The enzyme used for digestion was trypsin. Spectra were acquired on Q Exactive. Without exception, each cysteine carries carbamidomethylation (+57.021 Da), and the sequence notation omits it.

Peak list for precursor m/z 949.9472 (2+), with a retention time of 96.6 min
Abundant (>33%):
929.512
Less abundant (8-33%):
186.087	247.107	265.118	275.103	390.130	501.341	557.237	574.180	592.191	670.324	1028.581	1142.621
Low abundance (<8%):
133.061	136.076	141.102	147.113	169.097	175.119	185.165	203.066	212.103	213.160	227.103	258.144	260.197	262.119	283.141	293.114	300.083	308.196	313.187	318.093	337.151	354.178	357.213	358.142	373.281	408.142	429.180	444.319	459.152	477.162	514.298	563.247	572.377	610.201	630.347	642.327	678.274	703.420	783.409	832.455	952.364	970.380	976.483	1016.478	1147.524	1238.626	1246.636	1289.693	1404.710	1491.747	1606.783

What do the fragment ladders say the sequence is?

Charge 2+ and m/z 949.9472 put the neutral mass of the precursor at 1897.880 Da.

For the y series, read from the C-terminus and start from water plus a proton (19.018):
y1 147.113: +128.095 = K
y2 260.197: +113.084 = L/I
y3 373.281: +113.084 = L/I
y4 444.319: +71.038 = A
y5 501.341: +57.022 = G
y6 572.377: +71.036 = A
y7 703.420: +131.043 = M
y8 832.455: +129.035 = E
y9 929.512: +97.057 = P
y10 1028.581: +99.069 = V
y11 1142.621: +114.040 = N
y12 1289.693: +147.072 = F
y13 1404.710: +115.017 = D
y14 1491.747: +87.037 = S
y15 1606.783: +115.036 = D
Whole peptide (MH+) minus the last y ion: 292.10 = tentatively E + Y, order unknown

b fragments, read from the N-terminus, starting with one proton (1.007):
b2 293.114: +292.107 = tentatively E + Y, order unknown
b3 408.142: +115.028 = D
b5 610.201: +202.059 = tentatively A + M, or D + S, order unknown
b ion 970.380: +360.179 = an unread stretch

Reading, N- to C-terminus: (292.107 Da)DSDFNVPEMAGALLK (unresolved stretches are given as masses). Any L could be I.

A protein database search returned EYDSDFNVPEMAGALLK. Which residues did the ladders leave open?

292.107 Da is EY, whose residues add up to 292.106.
The whole peptide comes to 1897.877 Da, against 1897.880 measured.

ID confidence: 99%
Identified fragments: y1 147.113; y2 260.197; y3 373.281; y4 444.319; y5 501.341; y6 572.377; y7 703.420; y8 832.455; y9 929.512; y10 1028.581; y11 1142.621; y12 1289.693; y13 1404.710; y14 1491.747; y15 1606.783; b2 293.114; b3 408.142; b5 610.201; b8 970.380; b2-18 275.103; b3-18 390.130; b4-18 477.162; b5-18 592.191; b8-18 952.364; a2 265.118; internal DS 203.066; internal PE 227.103; internal FN 262.119; internal DSD-18 300.083; internal AGAL 313.187; internal DSD 318.093; internal PEM 358.142; internal PEMA 429.180; internal PEMAGA 557.237; Y immonium 136.076